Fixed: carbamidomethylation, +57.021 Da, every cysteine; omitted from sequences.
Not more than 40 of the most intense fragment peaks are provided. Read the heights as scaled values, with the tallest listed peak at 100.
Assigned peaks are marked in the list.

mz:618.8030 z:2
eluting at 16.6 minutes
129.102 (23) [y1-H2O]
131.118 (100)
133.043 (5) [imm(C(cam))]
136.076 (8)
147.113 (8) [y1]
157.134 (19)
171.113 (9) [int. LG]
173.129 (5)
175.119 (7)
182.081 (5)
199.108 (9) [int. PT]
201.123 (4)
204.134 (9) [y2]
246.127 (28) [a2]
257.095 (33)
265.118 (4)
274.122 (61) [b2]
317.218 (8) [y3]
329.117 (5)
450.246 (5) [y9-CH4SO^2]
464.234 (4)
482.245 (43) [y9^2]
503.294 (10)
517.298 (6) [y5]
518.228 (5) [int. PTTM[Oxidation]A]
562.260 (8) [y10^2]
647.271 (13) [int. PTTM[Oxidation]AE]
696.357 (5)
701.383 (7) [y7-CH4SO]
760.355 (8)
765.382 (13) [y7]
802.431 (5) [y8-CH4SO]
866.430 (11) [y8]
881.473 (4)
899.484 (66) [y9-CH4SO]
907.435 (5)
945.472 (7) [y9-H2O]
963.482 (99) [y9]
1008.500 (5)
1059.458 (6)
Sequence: LCPTTM[Oxidation]AELGK
Assignment confidence: 0.99
Elemental formula: C51H89N13O18S2
Calculated mass: 1235.5890 Da
Precursor error: +2.0 ppm
Explained intensity: 65%
Bonds covered: 8 of 10
Precursor neutral mass: 1235.591 Da
Cleavage: one end was not made by the enzyme

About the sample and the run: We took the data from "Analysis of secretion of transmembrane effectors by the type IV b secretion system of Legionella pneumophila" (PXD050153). Species of origin: Legionella pneumophila. Digestion of the proteins employed trypsin. Fragment spectra were generated by HCD and measured on Q Exactive.